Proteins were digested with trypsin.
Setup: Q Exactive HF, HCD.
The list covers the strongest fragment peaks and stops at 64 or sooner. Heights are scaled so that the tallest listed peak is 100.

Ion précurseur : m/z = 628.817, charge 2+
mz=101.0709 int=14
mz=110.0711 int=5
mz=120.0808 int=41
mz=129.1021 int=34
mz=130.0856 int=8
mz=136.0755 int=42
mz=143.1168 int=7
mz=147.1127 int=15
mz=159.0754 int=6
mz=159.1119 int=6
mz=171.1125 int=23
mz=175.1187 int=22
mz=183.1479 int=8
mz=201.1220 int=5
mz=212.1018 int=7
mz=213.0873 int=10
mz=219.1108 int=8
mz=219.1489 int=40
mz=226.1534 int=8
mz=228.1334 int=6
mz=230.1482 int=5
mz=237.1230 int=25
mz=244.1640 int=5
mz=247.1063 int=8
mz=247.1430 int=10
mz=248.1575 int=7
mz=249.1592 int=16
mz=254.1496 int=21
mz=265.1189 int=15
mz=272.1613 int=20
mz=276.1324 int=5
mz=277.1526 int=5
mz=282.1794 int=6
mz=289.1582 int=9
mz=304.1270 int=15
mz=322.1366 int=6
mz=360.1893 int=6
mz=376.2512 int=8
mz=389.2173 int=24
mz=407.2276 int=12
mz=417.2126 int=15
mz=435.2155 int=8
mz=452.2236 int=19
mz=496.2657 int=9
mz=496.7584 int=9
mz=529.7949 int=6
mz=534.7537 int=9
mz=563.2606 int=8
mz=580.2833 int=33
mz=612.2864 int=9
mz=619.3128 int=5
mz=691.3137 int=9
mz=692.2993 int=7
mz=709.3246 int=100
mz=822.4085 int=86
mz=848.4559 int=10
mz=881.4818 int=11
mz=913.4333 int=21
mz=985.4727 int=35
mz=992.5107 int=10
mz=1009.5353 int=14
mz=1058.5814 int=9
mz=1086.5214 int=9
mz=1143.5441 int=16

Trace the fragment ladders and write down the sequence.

Charge 2+ and m/z 628.817 put the neutral mass of the precursor at 1255.619 Da.

y ions: C-terminus first, starting mass water plus a proton (19.018):
y1 175.1187: +156.1009 = R
y2 289.1582: +114.0395 = N
y3 452.2236: +163.0654 = Y
y4 580.2833: +128.0597 = Q
y5 709.3246: +129.0413 = E
y6 822.4085: +113.0839 = L/I
y7 985.4727: +163.0642 = Y
y8 1086.5214: +101.0487 = T
y9 1143.5441: +57.0227 = G
From the last y ion to the whole peptide (MH+): 113.08 = L/I

With a proton (1.007) as the starting point, the b ladder from the N-terminus reads:
b2 171.1125: +170.1052 = a gap, perhaps A + V, or G + L/I
b3 272.1613: +101.0488 = T

The matched sequence, LGTYIEQYNR, has a theoretical mass of 1255.620 Da. Note that the steps do not separate L from I.

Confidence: almost certain
Interpreted peaks: 101.0709 (immonium Q), 136.0755 (immonium Y), 143.1168 (a2), 159.0754 (GT internal), 171.1125 (b2), 175.1187 (y1), 237.1230 (TY-CO internal), 244.1640 (a3), 247.1063 (TY-H2O internal), 249.1592 (YI-CO internal), 254.1496 (b3-H2O), 265.1189 (TY internal), 272.1613 (b3), 277.1526 (YI internal), 289.1582 (y2), 304.1270 (GTY-H2O internal), 322.1366 (GTY internal), 417.2126 (b4-H2O), 452.2236 (y3), 534.7537 (y8-H2O²⁺), 563.2606 (y4-NH3), 580.2833 (y4), 691.3137 (y5-H2O), 692.2993 (y5-NH3), 709.3246 (y5), 822.4085 (y6), 985.4727 (y7), 1086.5214 (y8), 1143.5441 (y9)